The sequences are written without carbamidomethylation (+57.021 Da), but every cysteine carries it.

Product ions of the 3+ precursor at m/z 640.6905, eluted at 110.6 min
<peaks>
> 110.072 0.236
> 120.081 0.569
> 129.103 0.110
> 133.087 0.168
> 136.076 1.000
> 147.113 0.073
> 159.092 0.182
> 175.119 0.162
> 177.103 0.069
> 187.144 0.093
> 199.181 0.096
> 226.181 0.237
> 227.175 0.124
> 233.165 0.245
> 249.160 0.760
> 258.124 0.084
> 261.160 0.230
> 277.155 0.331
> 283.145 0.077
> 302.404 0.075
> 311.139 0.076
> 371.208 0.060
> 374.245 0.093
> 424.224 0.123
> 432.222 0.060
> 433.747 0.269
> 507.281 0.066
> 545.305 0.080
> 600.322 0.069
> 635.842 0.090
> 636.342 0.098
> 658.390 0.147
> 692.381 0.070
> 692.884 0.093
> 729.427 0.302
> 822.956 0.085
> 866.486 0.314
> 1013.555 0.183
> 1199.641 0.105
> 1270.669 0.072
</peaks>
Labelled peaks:
m/z 175.119: y1
m/z 432.222: y3
m/z 545.305: y4
m/z 658.390: y5
m/z 729.427: y6
m/z 866.486: y7
m/z 433.747: y7^2+
m/z 1013.555: y8
m/z 507.281: y8^2+
m/z 1199.641: y9
m/z 600.322: y9^2+
m/z 1270.669: y10
m/z 635.842: y10^2+
m/z 692.381: y11^2+
m/z 277.155: b2
m/z 424.224: b3
m/z 249.160: a2
m/z 199.181: int LL-CO
m/z 227.175: int LL
m/z 233.165: int FL-CO
m/z 258.124: int AW
m/z 261.160: int FL
m/z 283.145: int YF-CO
m/z 311.139: int YF
m/z 371.208: int LAW
m/z 374.245: int FLL
m/z 110.072: imm H
m/z 120.081: imm F
m/z 136.076: imm Y
m/z 159.092: imm W
m/z 636.342: y10^2+ 13C
m/z 692.884: y11^2+ 13C
Sequence: LYFLLAWFHAIIQER (high)
Molecular formula: C96H138N22O20; Monoisotopic mass: 1919.0458 Da; Backbone bonds with an ion: 12 of 14; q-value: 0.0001; Species: Homo sapiens; Order taken from the database: L1-Y2, Q13-E14

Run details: The sample material stems from Homo sapiens. Recorded for this sample: strain: U2OS; material: cells; treatment: MG132 (proteasome inhibitor); dose: 10 µM; time: 4 h; medium: DMEM with 10% fetal bovine serum; extract: diGly (K-ε-GG) antibody enrichment; fraction: pool P2. The peptides result from digestion with trypsin. Spectra were acquired by HCD fragmentation; the instrument was Q Exactive.